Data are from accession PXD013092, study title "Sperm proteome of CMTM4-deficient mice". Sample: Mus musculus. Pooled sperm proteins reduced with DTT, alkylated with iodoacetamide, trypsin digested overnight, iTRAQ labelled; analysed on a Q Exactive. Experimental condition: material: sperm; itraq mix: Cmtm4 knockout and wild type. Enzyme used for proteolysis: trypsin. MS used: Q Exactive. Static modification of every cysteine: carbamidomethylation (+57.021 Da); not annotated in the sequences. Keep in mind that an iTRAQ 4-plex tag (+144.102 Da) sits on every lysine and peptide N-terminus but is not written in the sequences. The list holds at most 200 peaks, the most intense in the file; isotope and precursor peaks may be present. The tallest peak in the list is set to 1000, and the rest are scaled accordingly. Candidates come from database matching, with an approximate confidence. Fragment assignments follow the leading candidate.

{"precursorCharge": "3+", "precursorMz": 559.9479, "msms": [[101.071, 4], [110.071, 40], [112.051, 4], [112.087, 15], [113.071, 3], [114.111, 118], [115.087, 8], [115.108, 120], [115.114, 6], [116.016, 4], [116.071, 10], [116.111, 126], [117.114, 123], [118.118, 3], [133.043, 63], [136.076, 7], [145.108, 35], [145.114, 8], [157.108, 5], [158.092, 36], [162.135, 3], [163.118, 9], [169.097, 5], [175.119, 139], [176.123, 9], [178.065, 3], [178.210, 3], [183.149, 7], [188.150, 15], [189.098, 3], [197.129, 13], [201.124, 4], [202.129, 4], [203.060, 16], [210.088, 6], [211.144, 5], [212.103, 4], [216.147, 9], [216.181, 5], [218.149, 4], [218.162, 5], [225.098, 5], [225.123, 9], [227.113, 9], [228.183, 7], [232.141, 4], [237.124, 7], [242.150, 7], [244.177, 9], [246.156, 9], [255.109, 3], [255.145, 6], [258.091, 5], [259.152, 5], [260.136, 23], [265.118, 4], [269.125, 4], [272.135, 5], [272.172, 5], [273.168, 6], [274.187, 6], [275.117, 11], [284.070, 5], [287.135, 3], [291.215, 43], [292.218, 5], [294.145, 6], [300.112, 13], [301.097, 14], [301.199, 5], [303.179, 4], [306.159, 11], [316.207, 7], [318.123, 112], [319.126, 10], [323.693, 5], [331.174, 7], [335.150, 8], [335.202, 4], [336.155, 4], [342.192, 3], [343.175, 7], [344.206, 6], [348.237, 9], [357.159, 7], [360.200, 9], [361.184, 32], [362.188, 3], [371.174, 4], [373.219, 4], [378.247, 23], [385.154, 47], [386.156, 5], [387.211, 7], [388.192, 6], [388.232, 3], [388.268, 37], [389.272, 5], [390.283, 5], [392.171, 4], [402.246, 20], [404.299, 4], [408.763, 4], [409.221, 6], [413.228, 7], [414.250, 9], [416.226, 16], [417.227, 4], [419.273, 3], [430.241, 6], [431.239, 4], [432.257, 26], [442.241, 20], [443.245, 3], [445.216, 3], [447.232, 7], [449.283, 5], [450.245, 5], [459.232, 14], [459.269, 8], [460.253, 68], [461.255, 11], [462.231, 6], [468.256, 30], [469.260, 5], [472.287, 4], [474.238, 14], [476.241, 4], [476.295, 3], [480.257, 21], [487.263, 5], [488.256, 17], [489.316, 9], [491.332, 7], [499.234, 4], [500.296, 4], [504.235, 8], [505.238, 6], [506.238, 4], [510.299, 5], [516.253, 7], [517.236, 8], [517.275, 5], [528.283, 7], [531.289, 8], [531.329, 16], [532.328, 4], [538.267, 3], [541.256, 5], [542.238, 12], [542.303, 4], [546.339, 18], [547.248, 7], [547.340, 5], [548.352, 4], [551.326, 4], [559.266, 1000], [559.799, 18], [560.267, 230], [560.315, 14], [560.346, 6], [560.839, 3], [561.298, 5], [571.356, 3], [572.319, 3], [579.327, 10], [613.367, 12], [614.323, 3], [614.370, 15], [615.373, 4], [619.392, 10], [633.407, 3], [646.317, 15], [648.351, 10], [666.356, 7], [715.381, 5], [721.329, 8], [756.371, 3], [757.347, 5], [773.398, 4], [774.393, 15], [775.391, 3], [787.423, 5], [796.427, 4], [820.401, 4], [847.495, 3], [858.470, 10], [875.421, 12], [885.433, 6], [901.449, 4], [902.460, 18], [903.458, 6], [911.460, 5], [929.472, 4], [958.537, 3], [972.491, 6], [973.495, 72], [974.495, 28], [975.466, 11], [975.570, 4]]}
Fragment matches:
175.119: y(1)
402.246: y(3)
517.275: y(4)
646.317: y(5)
875.421: y(7)
246.156: b(1)
409.221: b(2)
480.257: b(3)
579.327: b(4)
666.356: b(5)
157.108: y(1)-H2O
158.092: y(1)-NH3
272.135: y(2)-NH3
756.371: y(6)-H2O
757.347: y(6)-NH3
541.256: y(9)-H2O(2+)
648.351: b(5)-H2O
218.162: a(1)
101.071: Q immonium
110.071: H immonium
112.087: R-NH3 immonium
136.076: Y immonium
145.108: tag ion
114.111: reporter
115.108: reporter
115.114: reporter
116.111: reporter
117.114: reporter
118.118: reporter isotope
176.123: y(1) isotope
Shortlist: {"TYAVSHTQEDLNR": 0.99}
PTMs: only the fixed ones | Chemical formula: C68[13C]3H112N21[15N]O25 | Precursor mass error: -1.3 ppm | Matched intensity: 24% | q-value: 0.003 | Source protein: UDP-glucuronosyltransferase 1A7 (Ugt1a7, Q6ZQM8) | Protein's organism: Mus musculus